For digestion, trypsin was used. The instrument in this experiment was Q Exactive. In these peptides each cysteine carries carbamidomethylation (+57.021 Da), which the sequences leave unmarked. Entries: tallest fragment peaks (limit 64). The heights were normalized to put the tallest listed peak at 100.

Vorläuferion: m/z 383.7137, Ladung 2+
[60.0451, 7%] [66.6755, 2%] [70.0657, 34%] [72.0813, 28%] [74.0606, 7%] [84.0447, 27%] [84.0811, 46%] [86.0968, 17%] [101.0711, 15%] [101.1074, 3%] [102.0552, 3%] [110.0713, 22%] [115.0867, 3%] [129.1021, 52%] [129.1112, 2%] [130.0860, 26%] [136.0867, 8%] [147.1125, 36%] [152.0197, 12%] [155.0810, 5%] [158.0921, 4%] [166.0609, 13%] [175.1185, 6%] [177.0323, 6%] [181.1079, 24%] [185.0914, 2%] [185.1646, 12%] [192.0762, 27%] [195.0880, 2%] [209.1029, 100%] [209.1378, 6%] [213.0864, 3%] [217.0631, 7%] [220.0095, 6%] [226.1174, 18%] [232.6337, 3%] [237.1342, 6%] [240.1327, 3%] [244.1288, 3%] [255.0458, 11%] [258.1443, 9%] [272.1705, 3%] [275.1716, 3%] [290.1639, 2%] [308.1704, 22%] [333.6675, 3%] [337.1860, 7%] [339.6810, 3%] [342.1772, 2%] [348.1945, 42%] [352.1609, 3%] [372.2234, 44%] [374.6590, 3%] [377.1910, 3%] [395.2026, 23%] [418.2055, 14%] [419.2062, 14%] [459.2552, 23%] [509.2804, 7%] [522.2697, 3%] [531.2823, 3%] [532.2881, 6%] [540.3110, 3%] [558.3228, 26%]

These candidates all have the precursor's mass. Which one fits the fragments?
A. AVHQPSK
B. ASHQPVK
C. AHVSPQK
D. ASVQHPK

Answer: C

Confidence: confident, 99%
Annotated peaks: 209.1029 b2, 129.1021 y1-H2O, 84.0811 imm K-NH3, 372.2234 y3, 348.1945 y6(2+), 147.1125 y1, 70.0657 imm P, 72.0813 imm V, 84.0447 imm Q-NH3, 130.0860 y1-NH3, 558.3228 y5, 181.1079 a2, 459.2552 y4, 395.2026 b4, 110.0713 imm H, 308.1704 b3, 226.1174 int(PQ), 101.0711 imm Q, 258.1443 y2-NH3, 60.0451 imm S, 209.1378 int(HV-CO), 237.1342 int(HV), 275.1716 y2, 101.1074 imm K, 339.6810 y6-NH3(2+), 377.1910 b4-H2O, 540.3110 y5-H2O, 290.1639 b3-H2O, 185.0914 int(SP)